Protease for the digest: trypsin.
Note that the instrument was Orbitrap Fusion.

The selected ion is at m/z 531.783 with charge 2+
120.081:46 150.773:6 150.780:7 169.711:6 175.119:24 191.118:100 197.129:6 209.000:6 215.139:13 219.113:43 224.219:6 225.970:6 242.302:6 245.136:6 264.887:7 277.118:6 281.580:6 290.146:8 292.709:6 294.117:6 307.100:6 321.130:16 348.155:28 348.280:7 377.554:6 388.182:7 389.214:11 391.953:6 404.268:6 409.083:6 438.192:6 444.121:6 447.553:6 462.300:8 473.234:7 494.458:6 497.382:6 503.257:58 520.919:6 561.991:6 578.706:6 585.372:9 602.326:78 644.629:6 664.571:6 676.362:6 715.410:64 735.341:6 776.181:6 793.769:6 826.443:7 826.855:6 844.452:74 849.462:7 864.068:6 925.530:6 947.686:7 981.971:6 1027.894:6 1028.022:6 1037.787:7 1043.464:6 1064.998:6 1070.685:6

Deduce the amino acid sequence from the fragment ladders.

Charge 2+ and m/z 531.783 put the neutral mass of the precursor at 1061.551 Da.

y series read C-terminus first; origin at water plus a proton (19.018):
y1 175.119: +156.101 = R
y2 290.146: +115.027 = D
y3 389.214: +99.068 = V
y4 503.257: +114.043 = N
y5 602.326: +99.069 = V
y6 715.410: +113.084 = L/I
y7 844.452: +129.042 = E
The gap from the last y ion to the whole peptide (MH+) is 218.11, which corresponds to a gap consistent with A + F

b series, reading in from the N-terminus, initial value a proton (1.007):
b2 219.113: +218.106 = a gap consistent with A + F
b3 348.155: +129.042 = E

The steps fix [218.106]ELVNVDR, where a mass stands for residues that they leave open. Any L could be I.

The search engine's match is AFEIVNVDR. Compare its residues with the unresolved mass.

AF accounts for the 218.106 gap (calc. 218.106).
Total: 1061.551 Da calculated, 1061.551 Da from the precursor.

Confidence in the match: 99%
Fragment ions: Imm-F at 120.081 | y1 at 175.119 | a2 at 191.118 | b2 at 219.113 | internal-FE at 277.118 | y2 at 290.146 | b3 at 348.155 | y3 at 389.214 | y4 at 503.257 | y5 at 602.326 | y6 at 715.410 | y7-H2O at 826.443 | y7 at 844.452